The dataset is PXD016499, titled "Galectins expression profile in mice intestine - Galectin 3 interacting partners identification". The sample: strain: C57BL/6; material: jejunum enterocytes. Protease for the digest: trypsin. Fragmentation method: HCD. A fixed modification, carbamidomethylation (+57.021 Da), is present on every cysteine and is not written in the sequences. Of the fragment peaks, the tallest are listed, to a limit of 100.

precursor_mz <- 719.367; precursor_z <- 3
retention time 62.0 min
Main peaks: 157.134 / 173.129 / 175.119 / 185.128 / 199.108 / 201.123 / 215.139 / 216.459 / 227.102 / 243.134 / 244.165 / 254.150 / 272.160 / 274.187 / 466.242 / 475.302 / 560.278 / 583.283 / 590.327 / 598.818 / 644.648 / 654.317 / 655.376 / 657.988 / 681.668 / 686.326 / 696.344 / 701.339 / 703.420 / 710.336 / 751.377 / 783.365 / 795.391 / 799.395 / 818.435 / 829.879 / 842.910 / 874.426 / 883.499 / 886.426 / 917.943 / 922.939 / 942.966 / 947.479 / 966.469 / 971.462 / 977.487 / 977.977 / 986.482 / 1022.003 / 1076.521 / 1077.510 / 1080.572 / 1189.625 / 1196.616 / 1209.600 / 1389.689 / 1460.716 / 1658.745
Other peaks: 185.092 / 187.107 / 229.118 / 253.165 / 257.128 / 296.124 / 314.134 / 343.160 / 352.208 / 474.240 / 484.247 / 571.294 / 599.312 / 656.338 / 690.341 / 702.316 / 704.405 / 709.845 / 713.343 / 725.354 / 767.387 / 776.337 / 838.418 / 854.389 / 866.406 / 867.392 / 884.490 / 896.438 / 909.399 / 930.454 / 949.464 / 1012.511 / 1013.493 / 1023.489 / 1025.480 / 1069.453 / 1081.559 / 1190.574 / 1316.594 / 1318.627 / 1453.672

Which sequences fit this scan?
LASLSSHAAELEEDLDTARK
P(correct): 0.99
Next best: -

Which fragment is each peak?
* 157.134 = a2
* 185.128 = b2
* 244.165 = a3
* 254.150 = b3-18
* 272.160 = b3
* 352.208 = y6(2+)
* 474.240 = y8(2+)
* 475.302 = y4
* 484.247 = b10(2+)
* 590.327 = y5
* 657.988 = y18(3+)
* 681.668 = y19(3+)
* 703.420 = y6
* 799.395 = y14(2+)
* 818.435 = y7
* 842.910 = y15(2+)
* 886.426 = y16(2+)
* 930.454 = y8-17
* 942.966 = y17(2+)
* 947.479 = y8
* 949.464 = b10-18
* 977.487 = y18-18(2+)
* 977.977 = y18-17(2+)
* 986.482 = y18(2+)
* 1013.493 = y19-17(2+)
* 1022.003 = y19(2+)
* 1076.521 = y9
* 1080.572 = b11
* 1209.600 = b12
* 1318.627 = y11
* 1389.689 = y12
* 1453.672 = b14
* 1460.716 = y13
Probably mixed in: IRWDDGLDQYR, 2+, precursor 718.85. Ions: y1 175.119, y3 466.242, b4 571.294, b5 686.326, y6 751.377, b8 971.462